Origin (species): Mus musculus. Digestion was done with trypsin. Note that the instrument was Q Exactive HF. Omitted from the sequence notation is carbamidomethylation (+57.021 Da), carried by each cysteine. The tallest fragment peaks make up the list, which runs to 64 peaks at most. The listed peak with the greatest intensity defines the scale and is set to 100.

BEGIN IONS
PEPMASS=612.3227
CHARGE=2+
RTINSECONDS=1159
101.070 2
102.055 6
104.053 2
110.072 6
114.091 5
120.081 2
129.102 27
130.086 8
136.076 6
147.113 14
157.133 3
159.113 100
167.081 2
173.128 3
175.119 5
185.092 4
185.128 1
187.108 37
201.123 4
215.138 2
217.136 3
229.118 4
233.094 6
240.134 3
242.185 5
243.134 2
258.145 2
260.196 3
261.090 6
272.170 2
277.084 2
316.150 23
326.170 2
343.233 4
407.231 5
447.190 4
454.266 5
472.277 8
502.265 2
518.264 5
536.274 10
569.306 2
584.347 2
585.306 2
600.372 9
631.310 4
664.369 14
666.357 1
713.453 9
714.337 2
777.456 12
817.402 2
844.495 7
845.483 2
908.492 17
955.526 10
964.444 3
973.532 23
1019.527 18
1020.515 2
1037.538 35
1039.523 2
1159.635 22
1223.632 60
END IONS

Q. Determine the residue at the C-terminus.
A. Lysine, written K.

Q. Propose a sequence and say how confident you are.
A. {"SVEMLKEM(ox)IK": 0.99}

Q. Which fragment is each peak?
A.
102.055 immonium E
104.053 immonium M
129.102 y1-H2O
130.086 y1-NH3
147.113 y1
159.113 a2
187.108 b2
201.123 internal-VE-CO
229.118 internal-VE
233.094 internal-EM-CO
240.134 internal-KE-H2O
242.185 y2-H2O
258.145 internal-KE
260.196 y2
261.090 internal-EM
277.084 internal-EM(ox)
316.150 b3
343.233 y3-CH4SO
407.231 y3
447.190 b4
472.277 y4-CH4SO
502.265 internal-EMLK
518.264 y4-H2O
536.274 y4
600.372 y5-CH4SO
664.369 y5
713.453 y6-CH4SO
777.456 y6
844.495 y7-CH4SO
908.492 y7
964.444 b8
973.532 y8-CH4SO
1019.527 y8-H2O
1020.515 y8-NH3
1037.538 y8
1223.632 p

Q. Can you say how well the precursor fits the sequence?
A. By calculation the m/z is 612.3223, which means an error of +0.6 ppm.

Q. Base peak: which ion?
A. The m/z 159.113 peak is a2, meaning the first 2 residues (SV), charge 1+, minus CO.